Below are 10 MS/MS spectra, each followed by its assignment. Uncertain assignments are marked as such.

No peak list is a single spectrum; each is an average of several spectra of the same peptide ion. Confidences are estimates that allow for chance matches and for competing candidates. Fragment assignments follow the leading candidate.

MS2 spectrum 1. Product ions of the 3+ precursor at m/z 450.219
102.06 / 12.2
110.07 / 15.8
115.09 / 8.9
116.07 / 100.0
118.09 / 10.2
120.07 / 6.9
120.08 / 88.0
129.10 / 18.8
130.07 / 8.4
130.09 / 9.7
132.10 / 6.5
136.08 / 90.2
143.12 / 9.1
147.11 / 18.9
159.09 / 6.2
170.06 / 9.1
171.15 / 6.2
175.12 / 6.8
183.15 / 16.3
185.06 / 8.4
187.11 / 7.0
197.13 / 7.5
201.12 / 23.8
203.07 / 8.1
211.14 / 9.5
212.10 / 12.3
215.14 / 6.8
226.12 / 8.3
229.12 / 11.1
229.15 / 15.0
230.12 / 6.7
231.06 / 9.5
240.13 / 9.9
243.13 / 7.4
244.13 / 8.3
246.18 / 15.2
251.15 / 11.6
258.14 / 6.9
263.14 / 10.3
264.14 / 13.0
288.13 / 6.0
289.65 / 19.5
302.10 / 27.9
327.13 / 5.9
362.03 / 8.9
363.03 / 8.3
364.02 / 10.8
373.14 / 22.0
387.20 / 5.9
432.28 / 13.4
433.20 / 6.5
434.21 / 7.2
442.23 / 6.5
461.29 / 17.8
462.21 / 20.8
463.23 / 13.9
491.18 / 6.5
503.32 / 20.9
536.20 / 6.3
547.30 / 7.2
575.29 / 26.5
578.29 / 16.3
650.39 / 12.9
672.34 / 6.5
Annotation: 147.11 y1 +K, 246.18 y2 +V, 432.28 y4 +SV, 503.32 y5 +A, 650.39 y6 +F, 231.06 b2 +DD, 302.10 b3 +A, 373.14 b4 +A, 536.20 b5 +Y, 129.10 y1-H2O, 130.09 y1-NH3, 229.15 y2-NH3, 203.07 a2, 240.13 ASV-H2O internal, 258.14 ASV internal, 120.08 imm(F), 136.08 imm(Y)
Candidate: DDAAYYFASVVK
Certainty: 0.99
Other candidates: none
Bonds covered: 9 of 11 | Species: Escherichia coli | Order not fixed by the main ion series: S9-V10

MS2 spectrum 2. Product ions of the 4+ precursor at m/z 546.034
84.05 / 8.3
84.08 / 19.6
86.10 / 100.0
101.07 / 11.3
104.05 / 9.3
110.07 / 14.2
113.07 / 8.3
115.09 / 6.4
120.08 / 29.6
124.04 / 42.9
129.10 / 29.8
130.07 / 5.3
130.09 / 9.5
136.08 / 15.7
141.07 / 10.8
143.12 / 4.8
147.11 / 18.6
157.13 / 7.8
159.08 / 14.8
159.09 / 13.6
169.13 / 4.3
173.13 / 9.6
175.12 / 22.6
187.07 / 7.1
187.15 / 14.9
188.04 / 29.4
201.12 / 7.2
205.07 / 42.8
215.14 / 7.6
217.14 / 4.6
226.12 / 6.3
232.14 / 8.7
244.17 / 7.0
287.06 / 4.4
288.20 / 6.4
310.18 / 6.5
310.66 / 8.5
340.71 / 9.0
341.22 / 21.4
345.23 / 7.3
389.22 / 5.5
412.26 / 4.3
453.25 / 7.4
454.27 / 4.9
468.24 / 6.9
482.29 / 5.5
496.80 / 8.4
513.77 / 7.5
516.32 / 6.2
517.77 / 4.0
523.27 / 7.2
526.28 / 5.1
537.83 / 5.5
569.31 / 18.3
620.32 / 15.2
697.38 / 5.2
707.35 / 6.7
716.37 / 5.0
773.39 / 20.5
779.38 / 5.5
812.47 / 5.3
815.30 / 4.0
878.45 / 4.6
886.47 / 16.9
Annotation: 175.12 y1 +R, 232.14 y2 +G, 345.23 y3 +I, 482.29 y4 +H, 697.38 y6 +QS, 187.07 b2 +DA, 812.47 b7, 454.27 b8-H2O^2, 159.08 a2, 84.05 imm(Q-NH3), 84.08 imm(K-NH3), 86.10 imm(L/I), 101.07 imm(Q), 110.07 imm(H), 159.09 imm(W)
Candidate: DALIRDKISN(+0.98)GNWQSHIGR
Certainty: 0.75
Other candidates: DALIRDKISNGN(+0.98)WQSHIGR (confidence 0.15)
Species: Escherichia coli

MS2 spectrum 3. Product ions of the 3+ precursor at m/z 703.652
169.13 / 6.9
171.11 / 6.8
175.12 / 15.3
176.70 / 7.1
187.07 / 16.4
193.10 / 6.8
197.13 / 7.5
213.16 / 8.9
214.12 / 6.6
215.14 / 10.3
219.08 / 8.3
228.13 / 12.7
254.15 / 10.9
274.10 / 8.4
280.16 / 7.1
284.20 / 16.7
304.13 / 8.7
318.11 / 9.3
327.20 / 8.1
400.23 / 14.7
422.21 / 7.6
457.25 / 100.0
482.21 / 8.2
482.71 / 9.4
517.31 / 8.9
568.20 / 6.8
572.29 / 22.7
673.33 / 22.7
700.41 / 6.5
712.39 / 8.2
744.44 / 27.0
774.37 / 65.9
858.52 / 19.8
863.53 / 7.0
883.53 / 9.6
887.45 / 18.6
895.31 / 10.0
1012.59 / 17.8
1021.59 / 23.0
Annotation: 175.12 y1 +R, 400.23 y4 +PAG, 457.25 y5 +G, 572.29 y6 +D, 673.33 y7 +T, 774.37 y8 +T, 887.45 y9 +I, 187.07 b2 +DA, 318.11 b3 +M, 895.31 b9, 171.11 AV internal, 197.13 IT-H2O internal, 215.14 IT internal, 219.08 MS internal, 274.10 TDG internal
Candidate: DAMSC(+57.02)MGAAVN(+0.98)IITTDGPAGR
Certainty: 0.99
Other candidates: none
Bonds covered: 10 of 20 | Species: Escherichia coli | Order not fixed by the main ion series: D1-A2, S4-A9, V10-I12, P18-G20

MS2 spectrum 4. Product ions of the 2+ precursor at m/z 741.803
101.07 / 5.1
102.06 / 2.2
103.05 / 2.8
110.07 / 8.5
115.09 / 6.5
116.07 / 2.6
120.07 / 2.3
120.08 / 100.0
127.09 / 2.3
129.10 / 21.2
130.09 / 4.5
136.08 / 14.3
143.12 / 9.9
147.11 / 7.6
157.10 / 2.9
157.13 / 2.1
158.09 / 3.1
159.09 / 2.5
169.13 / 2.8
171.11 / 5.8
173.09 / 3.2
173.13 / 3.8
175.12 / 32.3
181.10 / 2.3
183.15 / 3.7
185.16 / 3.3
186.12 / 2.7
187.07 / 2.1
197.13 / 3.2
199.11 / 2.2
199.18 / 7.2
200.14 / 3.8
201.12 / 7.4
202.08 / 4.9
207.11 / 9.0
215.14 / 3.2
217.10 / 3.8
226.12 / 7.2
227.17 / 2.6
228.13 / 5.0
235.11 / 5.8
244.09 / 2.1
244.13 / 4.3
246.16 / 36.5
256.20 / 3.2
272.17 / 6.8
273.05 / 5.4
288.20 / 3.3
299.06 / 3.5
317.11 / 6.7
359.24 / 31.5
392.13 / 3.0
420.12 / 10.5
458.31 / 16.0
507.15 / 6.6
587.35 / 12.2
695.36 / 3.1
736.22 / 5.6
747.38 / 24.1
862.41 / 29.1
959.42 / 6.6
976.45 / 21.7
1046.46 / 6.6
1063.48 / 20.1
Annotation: 175.12 y1 +R, 246.16 y2 +A, 359.24 y3 +I, 458.31 y4 +V, 587.35 y5 +E, 747.38 y6 +C(+57.02), 862.41 y7 +D, 976.45 y8 +N, 1063.48 y9 +S, 273.05 b2 +C(+39.99)E, 420.12 b3 +F, 507.15 b4 +S, 736.22 b6 +ND, 158.09 y1-NH3, 959.42 y8-NH3, 1046.46 y9-NH3, 392.13 a3, 202.08 SN internal, 207.11 FS-CO internal, 217.10 FS-H2O internal, 235.11 FS internal, 317.11 SND internal, 102.06 imm(E), 120.08 imm(F)
Candidate: C(+39.99)EFSNDC(+57.02)EVIAR
Certainty: 0.99
Other candidates: none
Bonds covered: 10 of 11 | Species: Escherichia coli | Order not fixed by the main ion series: C1-E2

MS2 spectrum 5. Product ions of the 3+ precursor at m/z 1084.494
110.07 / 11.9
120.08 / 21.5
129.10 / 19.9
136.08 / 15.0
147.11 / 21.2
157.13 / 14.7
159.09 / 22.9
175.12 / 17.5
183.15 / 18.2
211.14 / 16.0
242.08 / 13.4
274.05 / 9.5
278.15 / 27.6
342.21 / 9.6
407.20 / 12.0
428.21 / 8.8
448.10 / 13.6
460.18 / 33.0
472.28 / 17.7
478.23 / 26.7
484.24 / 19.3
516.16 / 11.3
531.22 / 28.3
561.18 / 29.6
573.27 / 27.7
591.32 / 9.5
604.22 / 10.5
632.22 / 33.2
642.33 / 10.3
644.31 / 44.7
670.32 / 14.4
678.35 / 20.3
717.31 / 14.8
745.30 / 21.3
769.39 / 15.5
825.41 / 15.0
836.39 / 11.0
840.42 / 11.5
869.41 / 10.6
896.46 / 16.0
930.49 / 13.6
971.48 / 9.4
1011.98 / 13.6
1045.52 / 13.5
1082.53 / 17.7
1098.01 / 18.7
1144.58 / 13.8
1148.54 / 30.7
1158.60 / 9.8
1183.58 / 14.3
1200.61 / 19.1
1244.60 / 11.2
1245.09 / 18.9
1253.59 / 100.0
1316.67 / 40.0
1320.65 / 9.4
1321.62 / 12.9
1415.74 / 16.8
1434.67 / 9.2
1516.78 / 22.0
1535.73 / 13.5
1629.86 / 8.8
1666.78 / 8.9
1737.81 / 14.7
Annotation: 147.11 y1 +K, 278.15 y2 +M, 407.20 y3 +E, 478.23 y4 +A, 591.32 y5 +I, 678.35 y6 +S, 825.41 y7 +F, 896.46 y8 +A, 1082.53 y9 +W, 1183.58 y10 +T, 1320.65 y11 +H, 1434.67 y12 +N, 1535.73 y13 +T, 1666.78 y14 +M, 1737.81 y15 +A, 869.41 y15^2, 129.10 y1-H2O, 110.07 imm(H), 120.08 imm(F), 159.09 imm(W)
Candidate: C(+39.99)IAIAC(+57.02)PITDDW(+15.99)VAMTNHTWAFSIAEMK
Certainty: 0.90
Other candidates: none
Bonds covered: 15 of 27 | Order not fixed by the main ion series: C1-V13

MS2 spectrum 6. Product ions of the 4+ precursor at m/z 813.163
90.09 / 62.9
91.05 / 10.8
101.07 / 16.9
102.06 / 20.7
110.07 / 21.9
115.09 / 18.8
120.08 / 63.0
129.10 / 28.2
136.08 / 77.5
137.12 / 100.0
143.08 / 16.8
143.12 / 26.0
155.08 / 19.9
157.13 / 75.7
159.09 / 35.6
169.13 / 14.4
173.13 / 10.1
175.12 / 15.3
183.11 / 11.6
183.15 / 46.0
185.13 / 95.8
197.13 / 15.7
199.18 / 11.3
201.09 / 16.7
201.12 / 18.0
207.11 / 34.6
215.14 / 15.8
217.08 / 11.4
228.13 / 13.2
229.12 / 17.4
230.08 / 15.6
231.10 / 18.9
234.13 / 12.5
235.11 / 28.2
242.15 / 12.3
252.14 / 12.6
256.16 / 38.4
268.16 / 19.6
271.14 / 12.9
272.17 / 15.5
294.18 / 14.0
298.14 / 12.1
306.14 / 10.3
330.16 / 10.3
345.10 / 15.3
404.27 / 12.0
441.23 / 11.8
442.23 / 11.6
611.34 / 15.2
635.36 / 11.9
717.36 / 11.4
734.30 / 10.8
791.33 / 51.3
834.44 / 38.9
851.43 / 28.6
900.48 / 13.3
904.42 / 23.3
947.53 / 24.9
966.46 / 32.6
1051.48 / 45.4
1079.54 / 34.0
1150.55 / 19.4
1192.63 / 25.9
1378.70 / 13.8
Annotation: 175.12 y1 +R, 272.17 y2 +P, 834.44 y7, 947.53 y8 +L, 235.11 b2 +AY, 306.14 b3 +A, 851.43 b15-H2O^2, 207.11 a2, 101.07 imm(Q), 102.06 imm(E), 136.08 imm(Y), 159.09 imm(W)
Candidate: AYAEIWLDQEKVATTDEEPILGQTYLPR
Certainty: 0.60
Other candidates: none

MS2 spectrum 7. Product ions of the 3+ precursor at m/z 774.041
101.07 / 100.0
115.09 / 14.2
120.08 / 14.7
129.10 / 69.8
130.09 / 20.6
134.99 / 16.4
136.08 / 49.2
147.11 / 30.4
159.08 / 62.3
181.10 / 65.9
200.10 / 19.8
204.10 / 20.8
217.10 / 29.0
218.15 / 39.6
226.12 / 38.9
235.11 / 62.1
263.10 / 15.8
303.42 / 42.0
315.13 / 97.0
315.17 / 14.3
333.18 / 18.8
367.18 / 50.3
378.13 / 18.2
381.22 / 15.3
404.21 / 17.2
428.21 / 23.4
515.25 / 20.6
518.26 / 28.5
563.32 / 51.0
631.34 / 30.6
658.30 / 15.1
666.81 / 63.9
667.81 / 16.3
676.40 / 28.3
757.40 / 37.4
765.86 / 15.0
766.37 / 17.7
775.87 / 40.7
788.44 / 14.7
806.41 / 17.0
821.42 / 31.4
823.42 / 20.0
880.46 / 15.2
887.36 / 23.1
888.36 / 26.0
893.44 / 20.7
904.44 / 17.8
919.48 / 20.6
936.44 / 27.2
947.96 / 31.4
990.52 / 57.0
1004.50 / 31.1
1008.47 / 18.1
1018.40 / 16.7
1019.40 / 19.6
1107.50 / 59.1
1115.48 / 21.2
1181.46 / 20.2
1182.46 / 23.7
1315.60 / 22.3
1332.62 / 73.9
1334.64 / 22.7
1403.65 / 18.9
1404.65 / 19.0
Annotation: 147.11 y1 +K, 218.15 y2 +A, 333.18 y3 +D, 404.21 y4 +A, 315.13 b3 +DAQ, 428.21 b4 +L, 515.25 b5 +S, 806.41 b7 +YK, 919.48 b8 +L, 990.52 b9 +A, 129.10 y1-H2O, 130.09 y1-NH3, 315.17 y3-H2O, 159.08 a2, 101.07 imm(Q), 136.08 imm(Y)
Candidate: DAQLSYKLAPQGN(+0.98)DWLN(+0.98)ADAK
Certainty: 0.55
Other candidates: DAQLSYKLAPQ(+0.98)GN(+0.98)DWLNADAK (confidence 0.40)

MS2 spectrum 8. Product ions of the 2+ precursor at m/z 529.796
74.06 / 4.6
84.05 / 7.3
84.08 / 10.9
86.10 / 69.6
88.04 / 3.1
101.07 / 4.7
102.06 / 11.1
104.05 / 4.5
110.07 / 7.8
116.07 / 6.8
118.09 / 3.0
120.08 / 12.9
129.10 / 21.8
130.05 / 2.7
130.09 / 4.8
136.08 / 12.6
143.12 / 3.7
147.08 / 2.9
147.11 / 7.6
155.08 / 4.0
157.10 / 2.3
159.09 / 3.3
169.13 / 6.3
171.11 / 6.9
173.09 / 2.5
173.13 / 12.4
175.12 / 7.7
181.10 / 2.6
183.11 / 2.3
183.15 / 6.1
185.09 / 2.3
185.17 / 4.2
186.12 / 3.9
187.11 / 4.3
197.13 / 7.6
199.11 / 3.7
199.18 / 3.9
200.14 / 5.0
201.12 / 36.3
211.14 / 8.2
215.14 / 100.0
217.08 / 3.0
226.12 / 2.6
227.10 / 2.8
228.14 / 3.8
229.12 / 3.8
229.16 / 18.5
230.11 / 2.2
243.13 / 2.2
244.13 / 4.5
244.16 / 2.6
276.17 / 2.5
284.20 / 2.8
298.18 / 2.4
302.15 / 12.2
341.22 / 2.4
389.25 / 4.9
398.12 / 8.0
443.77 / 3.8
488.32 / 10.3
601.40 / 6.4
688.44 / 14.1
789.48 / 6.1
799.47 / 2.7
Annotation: 175.12 y1 +R, 276.17 y2 +T, 389.25 y3 +L, 488.32 y4 +V, 601.40 y5 +L, 688.44 y6 +S, 789.48 y7 +T, 443.77 y8^2 +P, 88.04 a1, 74.06 imm(T), 86.10 imm(L/I)
Candidate: DGPTSLVLTR
Certainty: 0.99
Other candidates: none
Bonds covered: 8 of 9 | Order not fixed by the main ion series: D1-G2

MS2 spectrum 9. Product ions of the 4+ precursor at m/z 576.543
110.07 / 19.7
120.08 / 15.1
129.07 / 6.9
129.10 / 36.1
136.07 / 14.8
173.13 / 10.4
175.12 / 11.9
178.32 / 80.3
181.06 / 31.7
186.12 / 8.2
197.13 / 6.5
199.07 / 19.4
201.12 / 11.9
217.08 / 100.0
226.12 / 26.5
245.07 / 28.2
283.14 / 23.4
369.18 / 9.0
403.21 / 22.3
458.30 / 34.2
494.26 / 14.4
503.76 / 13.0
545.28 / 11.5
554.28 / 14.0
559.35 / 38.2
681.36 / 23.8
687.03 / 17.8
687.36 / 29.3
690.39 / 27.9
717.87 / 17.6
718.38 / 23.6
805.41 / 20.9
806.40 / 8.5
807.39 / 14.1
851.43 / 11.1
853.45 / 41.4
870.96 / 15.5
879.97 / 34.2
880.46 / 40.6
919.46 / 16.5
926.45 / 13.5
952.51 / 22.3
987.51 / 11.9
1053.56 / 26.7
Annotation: 175.12 y1 +R, 458.30 y4 +GLI, 559.35 y5 +T, 690.39 y6 +M, 853.45 y7 +Y, 952.51 y8 +V, 1053.56 y9 +T, 717.87 y12^2 +PFH, 879.97 y15^2 +PQV, 687.03 y18^3 +N(+0.98)GK, 245.07 b2 +DE, 807.39 b14^2, 870.96 y15-H2O^2, 217.08 a2, 173.13 TV-CO internal, 186.12 GK internal, 197.13 VP internal, 201.12 TV internal, 226.12 PQ internal, 110.07 imm(H), 120.08 imm(F), 136.07 imm(Y), 687.36 y18^3 13C, 718.38 y12^2 13C, 880.46 y15^2 13C
Candidate: DEN(+0.98)GKPQVPFHTVYMTGLIR
Certainty: 0.99
Other candidates: none
Bonds covered: 10 of 19 | Species: Escherichia coli | Order not fixed by the main ion series: D1-E2, N3-K5, P6-V8, P9-H11, G17-I19

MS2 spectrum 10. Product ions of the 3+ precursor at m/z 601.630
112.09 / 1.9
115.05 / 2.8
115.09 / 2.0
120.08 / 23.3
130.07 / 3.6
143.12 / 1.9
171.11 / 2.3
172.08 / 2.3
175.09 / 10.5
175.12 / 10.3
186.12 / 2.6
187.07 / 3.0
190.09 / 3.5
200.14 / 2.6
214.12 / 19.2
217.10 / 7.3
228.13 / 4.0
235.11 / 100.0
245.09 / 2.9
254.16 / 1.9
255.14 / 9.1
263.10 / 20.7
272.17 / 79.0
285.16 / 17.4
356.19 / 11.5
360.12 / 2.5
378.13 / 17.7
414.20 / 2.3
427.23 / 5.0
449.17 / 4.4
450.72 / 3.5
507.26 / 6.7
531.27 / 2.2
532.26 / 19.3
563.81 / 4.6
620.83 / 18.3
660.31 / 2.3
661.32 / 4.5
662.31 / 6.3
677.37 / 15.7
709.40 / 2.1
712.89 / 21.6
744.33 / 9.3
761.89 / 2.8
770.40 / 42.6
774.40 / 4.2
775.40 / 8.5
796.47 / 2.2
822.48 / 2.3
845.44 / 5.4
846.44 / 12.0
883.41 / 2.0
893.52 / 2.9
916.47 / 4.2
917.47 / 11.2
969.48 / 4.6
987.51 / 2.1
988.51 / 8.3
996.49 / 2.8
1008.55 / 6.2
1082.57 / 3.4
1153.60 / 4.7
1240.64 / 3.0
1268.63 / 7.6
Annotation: 175.12 y1 +R, 272.17 y2 +P, 532.26 y4 +ME, 744.33 y6 +PD, 450.72 y7^2 +R, 507.26 y8^2 +L, 563.81 y9^2 +I, 263.10 b2 +DF, 378.13 b3 +D, 449.17 b4 +A, 254.16 y2-H2O, 255.14 y2-NH3, 883.41 y7-NH3, 996.49 y8-NH3, 761.89 y13-H2O^2, 245.09 b2-H2O, 360.12 b3-H2O, 235.11 a2, 187.07 DA internal, 112.09 imm(R-NH3), 120.08 imm(F)
Candidate: DFDALN(+0.98)ILRPDMEPR
Certainty: 0.99
Other candidates: none
Bonds covered: 10 of 14 | Species: Escherichia coli | Order not fixed by the main ion series: D1-F2, L5-N6, P10-D11, M12-E13

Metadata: The sample was prepared from Escherichia coli. Fragmentation used: HCD.